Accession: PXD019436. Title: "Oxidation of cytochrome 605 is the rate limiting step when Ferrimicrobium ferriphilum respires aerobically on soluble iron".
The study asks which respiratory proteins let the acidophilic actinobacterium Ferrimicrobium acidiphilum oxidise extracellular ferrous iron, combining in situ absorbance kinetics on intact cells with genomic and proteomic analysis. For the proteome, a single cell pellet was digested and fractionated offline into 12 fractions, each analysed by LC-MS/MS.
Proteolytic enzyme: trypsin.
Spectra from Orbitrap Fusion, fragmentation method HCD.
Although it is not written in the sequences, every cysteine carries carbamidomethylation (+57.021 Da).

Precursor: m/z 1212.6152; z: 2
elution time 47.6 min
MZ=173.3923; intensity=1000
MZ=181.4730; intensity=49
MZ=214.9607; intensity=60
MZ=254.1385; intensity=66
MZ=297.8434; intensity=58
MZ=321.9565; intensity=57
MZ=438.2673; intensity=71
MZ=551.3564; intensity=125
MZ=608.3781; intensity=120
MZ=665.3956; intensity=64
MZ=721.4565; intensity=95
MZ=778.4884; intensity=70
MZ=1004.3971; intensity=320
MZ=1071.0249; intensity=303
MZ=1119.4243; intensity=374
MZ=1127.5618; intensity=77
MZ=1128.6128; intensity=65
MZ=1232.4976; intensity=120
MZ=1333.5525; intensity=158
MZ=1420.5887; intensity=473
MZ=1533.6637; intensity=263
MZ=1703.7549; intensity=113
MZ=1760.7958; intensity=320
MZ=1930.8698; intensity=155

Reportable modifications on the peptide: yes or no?
Yes - deamidation on N15.

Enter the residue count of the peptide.
Peptide length = 23 residues.

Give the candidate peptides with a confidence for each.
VALPLGLGGLISTIN[Deamidated]CFSSTSCR 0.98

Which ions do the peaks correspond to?
551.3564 → b6
721.4565 → b8
778.4884 → b9
1004.3971 → y8
1071.0249 → y20^2
1119.4243 → y9
1127.5618 → y21^2
1232.4976 → y10
1333.5525 → y11
1420.5887 → y12
1533.6637 → y13
1703.7549 → y15
1760.7958 → y16
1930.8698 → y18

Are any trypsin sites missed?
No, none.

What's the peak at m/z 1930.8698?
m/z 1930.8698 corresponds to y18, i.e. the last 18 residues (GLGGLISTINCFSSTSCR), charge 1+.